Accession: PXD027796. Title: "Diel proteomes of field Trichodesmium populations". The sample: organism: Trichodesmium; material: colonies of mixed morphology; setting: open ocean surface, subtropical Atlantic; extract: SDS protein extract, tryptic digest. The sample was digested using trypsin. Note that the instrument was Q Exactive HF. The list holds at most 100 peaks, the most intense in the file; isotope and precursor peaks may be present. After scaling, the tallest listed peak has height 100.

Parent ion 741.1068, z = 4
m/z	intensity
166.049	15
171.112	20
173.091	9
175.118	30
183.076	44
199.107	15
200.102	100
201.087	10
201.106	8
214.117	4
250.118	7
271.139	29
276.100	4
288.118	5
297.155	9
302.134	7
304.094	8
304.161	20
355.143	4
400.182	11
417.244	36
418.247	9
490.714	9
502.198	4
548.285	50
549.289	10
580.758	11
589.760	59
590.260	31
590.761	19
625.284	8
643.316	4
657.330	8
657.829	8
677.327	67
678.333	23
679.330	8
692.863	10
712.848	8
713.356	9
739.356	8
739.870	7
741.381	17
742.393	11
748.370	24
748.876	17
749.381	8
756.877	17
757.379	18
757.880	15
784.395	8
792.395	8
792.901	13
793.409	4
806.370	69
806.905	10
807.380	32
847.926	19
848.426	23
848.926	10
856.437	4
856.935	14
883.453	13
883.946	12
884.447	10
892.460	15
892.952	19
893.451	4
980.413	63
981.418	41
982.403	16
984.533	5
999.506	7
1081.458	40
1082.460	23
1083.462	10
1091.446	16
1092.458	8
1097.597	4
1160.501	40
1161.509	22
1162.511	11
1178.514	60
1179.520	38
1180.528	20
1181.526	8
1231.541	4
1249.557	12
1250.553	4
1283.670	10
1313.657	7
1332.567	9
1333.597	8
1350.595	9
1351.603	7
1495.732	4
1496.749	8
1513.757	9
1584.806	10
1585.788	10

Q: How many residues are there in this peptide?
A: 26 residues.

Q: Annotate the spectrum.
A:
internal PT-CO: 171.112
internal TA: 173.091
y1: 175.118
b2-NH3: 183.076
internal PT: 199.107
b2: 200.102
internal AE: 201.087
b2 isotope: 201.106
internal NV: 214.117
b3: 271.139
internal TC[Propionamide]: 276.100
internal ETG: 288.118
internal AET: 302.134
internal C[Propionamide]E: 304.094
y2: 304.161
b4: 400.182
y3: 417.244
y3 isotope: 418.247
y7 2+: 490.714
internal PTC[Propionamide]E: 502.198
y4: 548.285
y4 isotope: 549.289
y9-H2O 2+: 580.758
y9 2+: 589.760
y9 2+ isotope: 590.260
y9 2+ 2nd isotope: 590.761
y10 2+: 625.284
b12 2+: 643.316
y5: 677.327
y5 isotope: 678.333
y5 2nd isotope: 679.330
b14-NH3 2+: 748.370
b14-NH3 2+ isotope: 748.876
b14-NH3 2+ 2nd isotope: 749.381
b14 2+: 756.877
b14 2+ isotope: 757.379
b14 2+ 2nd isotope: 757.880
y6: 806.370
y6 isotope: 807.380
b16-H2O 2+: 847.926
b16-NH3 2+: 848.426
b16-NH3 2+ isotope: 848.926
b16 2+: 856.935
b17-H2O 2+: 883.453
b17-H2O 2+ isotope: 883.946
b17-H2O 2+ 2nd isotope: 884.447
b17 2+: 892.460
y7: 980.413
y7 isotope: 981.418
y8: 1081.458
y8 isotope: 1082.460
y8 2nd isotope: 1083.462
y9-H2O: 1160.501
y9-H2O isotope: 1161.509
y9-H2O 2nd isotope: 1162.511
y9: 1178.514
y9 isotope: 1179.520
y9 2nd isotope: 1180.528
y9 3rd isotope: 1181.526
y10-H2O: 1231.541
y10: 1249.557
y10 isotope: 1250.553
y11: 1350.595
y11 isotope: 1351.603

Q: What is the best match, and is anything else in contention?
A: AQAETGEIKGHYLNVTAPTC[Propionamide]EEMLER
How sure: 90%

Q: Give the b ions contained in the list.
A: b2, b3, b4, b12, b14, b16 and b17.

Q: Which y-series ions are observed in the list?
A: y1, y2, y3, y4, y5, y6, y7, y8, y9, y10 and y11.

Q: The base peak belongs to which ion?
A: m/z 200.102 is due to b2, that is, the first 2 residues (AQ), charge 1+.